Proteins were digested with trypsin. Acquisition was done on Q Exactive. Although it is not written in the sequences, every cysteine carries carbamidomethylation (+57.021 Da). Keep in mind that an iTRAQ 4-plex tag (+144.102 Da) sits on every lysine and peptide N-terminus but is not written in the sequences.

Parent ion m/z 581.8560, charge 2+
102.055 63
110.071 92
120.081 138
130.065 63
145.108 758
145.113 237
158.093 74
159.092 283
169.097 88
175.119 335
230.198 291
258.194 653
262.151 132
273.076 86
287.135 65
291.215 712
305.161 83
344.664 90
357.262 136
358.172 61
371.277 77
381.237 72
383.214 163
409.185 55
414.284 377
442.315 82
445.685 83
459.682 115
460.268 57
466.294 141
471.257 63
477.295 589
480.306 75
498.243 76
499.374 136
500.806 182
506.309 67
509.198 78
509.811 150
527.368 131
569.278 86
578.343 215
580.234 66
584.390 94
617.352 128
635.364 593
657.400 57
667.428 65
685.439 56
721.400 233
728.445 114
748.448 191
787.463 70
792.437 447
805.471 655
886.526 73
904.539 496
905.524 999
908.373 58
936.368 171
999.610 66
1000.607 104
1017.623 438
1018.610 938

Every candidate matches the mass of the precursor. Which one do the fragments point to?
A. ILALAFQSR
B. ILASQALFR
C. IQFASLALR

Candidate B. Matched ions (b and y): 8 for A, 10 for B and 3 for C.

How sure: 99%
What each peak is: y(8) 905.524, tag ion 145.108, b(1) 258.194, y(7) 792.437, y(1) 175.119, a(1) 230.198, y(6) 721.400, Imm-F 120.081, b(6) 728.445, y(2)-NH3 305.161, b(3) 442.315, b(2) 371.277, y(1)-NH3 158.093, y(4) 506.309, internal ASQ 287.135, internal ASQA 358.172, b(5) 657.400